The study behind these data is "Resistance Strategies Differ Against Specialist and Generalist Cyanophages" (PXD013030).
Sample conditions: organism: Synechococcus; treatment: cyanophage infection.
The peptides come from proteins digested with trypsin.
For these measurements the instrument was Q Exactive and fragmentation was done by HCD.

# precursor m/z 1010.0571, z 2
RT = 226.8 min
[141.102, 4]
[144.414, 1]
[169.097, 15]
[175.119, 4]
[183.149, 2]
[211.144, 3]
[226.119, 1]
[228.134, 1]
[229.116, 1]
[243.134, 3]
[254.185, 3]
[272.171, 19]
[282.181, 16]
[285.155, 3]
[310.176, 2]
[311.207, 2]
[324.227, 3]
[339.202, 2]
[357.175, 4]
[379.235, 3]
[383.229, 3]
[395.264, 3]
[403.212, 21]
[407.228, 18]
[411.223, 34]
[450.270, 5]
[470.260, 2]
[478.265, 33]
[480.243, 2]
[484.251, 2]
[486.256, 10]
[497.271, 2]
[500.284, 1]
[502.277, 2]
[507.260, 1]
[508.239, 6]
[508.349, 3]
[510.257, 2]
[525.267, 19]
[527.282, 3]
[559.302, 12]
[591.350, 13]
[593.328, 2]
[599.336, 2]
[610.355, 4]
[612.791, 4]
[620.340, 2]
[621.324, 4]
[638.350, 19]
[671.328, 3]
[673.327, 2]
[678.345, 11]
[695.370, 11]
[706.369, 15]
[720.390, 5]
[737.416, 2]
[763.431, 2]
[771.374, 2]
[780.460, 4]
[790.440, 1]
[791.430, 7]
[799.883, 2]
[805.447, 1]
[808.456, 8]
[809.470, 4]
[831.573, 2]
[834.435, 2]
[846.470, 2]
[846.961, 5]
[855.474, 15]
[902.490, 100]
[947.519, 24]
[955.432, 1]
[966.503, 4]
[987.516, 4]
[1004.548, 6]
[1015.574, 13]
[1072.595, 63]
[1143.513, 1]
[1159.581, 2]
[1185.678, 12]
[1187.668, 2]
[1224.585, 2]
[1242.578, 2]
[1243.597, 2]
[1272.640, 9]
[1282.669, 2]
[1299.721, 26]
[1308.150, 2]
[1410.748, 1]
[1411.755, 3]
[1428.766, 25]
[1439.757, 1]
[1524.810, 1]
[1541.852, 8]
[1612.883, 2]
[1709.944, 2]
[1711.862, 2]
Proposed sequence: [-17.0265]-QVVPALENLGLPVFGVMPR (firm)
Mods: cyclisation to pyroglutamate on the N-terminus | Monoisotopic mass: 2018.1023 Da | Explained intensity: 78% | Bond coverage: 15 of 18 | Precursor neutral mass: 2018.100 Da
Annotated peaks: y8+ 902.490; y10+ 1072.595; internal PALE 411.223; b5+ 478.265; y12+ 1299.721; y13+ 1428.766; b9+ 947.519; y3+ 403.212; internal PALEN 525.267; y2+ 272.171; internal PALENL 638.350; b4+ 407.228; a3+ 282.181; y16++ 855.474; y6+ 706.369; internal PA 169.097; b6+ 591.350; y9+ 1015.574; y11+ 1185.678; y5+ 559.302; y14+ 1541.852; b10+ 1004.548; a5+ 450.270; y16-NH3++ 846.961; b7+ 720.390; internal PA-CO 141.102; y1+ 175.119; b10-NH3+ 987.516; internal LEN 357.175; internal NLG 285.155; internal LP 211.144; internal LE 243.134; a4+ 379.235; b8+ 834.435; y16+ 1709.944; y15+ 1612.883; y4+ 502.277; internal LENL 470.260; b3+ 310.176; y16-H2O++ 846.470; internal LP-CO 183.149; y14-NH3+ 1524.810; internal PVFGV 500.284; internal NL 228.134; y13-H2O+ 1410.748